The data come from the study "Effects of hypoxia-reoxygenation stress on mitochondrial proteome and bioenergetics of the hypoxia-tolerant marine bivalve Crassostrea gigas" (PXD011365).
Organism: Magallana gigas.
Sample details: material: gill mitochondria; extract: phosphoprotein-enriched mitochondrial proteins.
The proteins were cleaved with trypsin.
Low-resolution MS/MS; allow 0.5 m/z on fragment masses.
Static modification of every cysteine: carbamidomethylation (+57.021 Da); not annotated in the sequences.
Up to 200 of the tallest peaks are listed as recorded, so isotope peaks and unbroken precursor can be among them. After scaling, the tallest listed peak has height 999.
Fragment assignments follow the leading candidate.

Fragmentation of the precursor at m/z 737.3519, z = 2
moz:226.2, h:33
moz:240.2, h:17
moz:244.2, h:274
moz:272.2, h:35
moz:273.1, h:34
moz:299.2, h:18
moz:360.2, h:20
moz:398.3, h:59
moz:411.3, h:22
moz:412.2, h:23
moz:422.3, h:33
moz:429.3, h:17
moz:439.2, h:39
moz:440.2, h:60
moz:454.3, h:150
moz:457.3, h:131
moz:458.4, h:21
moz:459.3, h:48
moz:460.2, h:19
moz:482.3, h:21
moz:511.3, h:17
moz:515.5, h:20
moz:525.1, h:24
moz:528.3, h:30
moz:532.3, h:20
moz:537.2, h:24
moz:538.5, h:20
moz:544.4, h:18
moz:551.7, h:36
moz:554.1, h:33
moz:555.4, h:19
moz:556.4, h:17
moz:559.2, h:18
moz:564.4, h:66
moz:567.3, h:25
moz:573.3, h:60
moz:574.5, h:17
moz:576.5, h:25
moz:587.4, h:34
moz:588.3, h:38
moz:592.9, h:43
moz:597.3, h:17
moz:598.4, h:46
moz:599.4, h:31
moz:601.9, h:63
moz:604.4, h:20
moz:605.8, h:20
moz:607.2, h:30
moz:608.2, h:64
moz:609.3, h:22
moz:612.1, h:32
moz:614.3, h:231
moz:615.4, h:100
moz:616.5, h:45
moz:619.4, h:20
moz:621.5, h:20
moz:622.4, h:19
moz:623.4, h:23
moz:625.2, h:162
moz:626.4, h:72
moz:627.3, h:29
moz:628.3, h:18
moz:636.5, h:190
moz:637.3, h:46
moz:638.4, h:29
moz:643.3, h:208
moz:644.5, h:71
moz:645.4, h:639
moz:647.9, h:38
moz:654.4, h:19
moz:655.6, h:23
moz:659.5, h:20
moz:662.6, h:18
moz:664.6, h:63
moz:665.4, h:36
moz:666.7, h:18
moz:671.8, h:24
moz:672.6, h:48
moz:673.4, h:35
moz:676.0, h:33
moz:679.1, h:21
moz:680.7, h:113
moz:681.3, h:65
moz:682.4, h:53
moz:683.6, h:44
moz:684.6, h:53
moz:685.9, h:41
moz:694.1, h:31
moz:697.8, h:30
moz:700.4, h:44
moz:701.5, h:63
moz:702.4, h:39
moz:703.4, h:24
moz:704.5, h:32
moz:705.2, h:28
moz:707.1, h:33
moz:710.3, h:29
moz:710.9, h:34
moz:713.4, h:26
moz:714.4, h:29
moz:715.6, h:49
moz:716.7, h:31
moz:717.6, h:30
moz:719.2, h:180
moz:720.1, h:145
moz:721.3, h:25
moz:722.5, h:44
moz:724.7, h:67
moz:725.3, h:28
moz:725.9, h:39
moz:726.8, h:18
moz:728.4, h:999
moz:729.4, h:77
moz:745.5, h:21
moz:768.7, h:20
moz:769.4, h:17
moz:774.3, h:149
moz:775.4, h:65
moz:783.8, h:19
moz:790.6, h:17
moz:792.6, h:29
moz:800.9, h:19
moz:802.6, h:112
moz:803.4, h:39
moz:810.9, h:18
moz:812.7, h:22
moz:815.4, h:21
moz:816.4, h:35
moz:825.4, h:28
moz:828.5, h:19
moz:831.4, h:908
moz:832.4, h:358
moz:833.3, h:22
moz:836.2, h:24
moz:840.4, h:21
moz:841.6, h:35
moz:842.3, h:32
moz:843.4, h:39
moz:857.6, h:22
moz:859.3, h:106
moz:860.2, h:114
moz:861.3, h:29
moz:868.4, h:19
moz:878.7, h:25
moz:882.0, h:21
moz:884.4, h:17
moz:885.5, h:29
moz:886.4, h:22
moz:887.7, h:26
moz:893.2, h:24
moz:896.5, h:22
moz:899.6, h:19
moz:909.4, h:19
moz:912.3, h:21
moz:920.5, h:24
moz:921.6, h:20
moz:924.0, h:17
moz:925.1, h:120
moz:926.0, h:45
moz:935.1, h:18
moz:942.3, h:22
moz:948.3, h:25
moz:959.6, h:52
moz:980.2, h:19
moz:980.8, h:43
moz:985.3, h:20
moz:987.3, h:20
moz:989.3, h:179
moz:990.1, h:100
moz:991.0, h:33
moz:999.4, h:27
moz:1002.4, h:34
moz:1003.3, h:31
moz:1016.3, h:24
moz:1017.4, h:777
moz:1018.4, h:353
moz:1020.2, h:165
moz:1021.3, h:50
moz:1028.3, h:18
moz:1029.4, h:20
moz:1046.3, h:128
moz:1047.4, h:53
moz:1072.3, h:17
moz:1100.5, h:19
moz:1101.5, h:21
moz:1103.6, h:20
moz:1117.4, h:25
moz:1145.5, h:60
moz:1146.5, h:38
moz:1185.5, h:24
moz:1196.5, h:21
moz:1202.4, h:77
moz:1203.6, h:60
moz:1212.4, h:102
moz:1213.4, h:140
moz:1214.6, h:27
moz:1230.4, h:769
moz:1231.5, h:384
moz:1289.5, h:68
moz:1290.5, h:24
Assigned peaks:
454.3: y(4)+
614.3: y(5)+
774.3: y(6)+
831.4: y(7)+
1017.4: y(8)+
1145.5: y(9)+
1289.5: y(11)+
645.4: y(11)++
680.7: y(12)++
272.2: b(3)+
457.3: b(5)+
643.3: b(6)+
700.4: b(7)+
860.2: b(8)+
1020.2: b(9)+
1117.4: b(10)+
1230.4: b(11)+
226.2: y(2)-H2O+
1185.5: y(10)-NH3+
439.2: b(5)-H2O+
440.2: b(5)-NH3+
625.2: b(6)-H2O+
842.3: b(8)-H2O+
1212.4: b(11)-H2O+
1213.4: b(11)-NH3+
244.2: y(2)+ or a(3)+
728.4: prec-H2O++
458.4: b(5)+ isotope
615.4: y(5)+ isotope
626.4: b(6)-H2O+ isotope
644.5: b(6)+ isotope
775.4: y(6)+ isotope
832.4: y(7)+ isotope
861.3: b(8)+ isotope
1018.4: y(8)+ isotope
1021.3: b(9)+ isotope
1146.5: y(9)+ isotope
1214.6: b(11)-NH3+ isotope
1231.5: b(11)+ isotope
1290.5: y(11)+ isotope
Top hit: LASGQWGCCPIPK (high)
Molecular formula: C64H100N18O18S2; Mass error: -0.8 ppm; Intensity explained: 58%; Cleavages seen: 11 of 12; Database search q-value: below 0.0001; Measured neutral mass: 1472.689 Da; Stretches of unproven order: P12-K13